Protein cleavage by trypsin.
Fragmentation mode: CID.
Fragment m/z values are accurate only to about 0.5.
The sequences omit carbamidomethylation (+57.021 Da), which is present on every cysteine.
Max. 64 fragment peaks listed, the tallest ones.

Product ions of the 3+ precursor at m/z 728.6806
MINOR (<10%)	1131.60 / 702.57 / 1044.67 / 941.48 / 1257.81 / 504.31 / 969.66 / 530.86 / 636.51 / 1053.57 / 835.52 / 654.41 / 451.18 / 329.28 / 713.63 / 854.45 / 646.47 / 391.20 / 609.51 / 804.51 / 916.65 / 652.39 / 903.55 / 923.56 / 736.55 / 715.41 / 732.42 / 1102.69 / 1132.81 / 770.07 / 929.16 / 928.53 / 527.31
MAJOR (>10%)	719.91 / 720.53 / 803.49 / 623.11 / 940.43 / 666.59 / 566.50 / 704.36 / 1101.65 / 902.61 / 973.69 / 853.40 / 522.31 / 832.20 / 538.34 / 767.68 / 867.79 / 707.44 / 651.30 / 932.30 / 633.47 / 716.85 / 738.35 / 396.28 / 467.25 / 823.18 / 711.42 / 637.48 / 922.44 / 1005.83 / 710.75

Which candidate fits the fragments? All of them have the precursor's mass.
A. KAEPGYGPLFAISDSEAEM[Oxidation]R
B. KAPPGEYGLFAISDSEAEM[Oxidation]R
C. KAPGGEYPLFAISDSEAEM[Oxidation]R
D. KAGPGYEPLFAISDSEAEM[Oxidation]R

Best fit: A
b and y ions matched to peaks: 23 for A, 19 for B, 20 for C and 19 for D.

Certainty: 99%
Annotated peaks: 329.28 b3 | 451.18 y3 | 504.31 y4-H2O | 522.31 y4 | 527.31 y9++ | 530.86 b10++ | 566.50 b11++ | 623.11 b12++ | 636.51 y11++ | 646.47 b6 | 651.30 y5 | 652.39 y5 iso1 | 666.59 b13++ | 732.42 y13-H2O++ | 738.35 y6 | 767.68 b15++ | 770.07 y14++ | 823.18 b16-H2O++ | 832.20 b16++ | 853.40 y7 | 854.45 y7 iso1 | 867.79 b17++ | 922.44 y8-H2O | 923.56 y8-H2O iso1 | 928.53 y17++ | 932.30 b18++ | 940.43 y8 | 941.48 y8 iso1 | 1005.83 b19++ | 1053.57 y9 | 1131.60 b11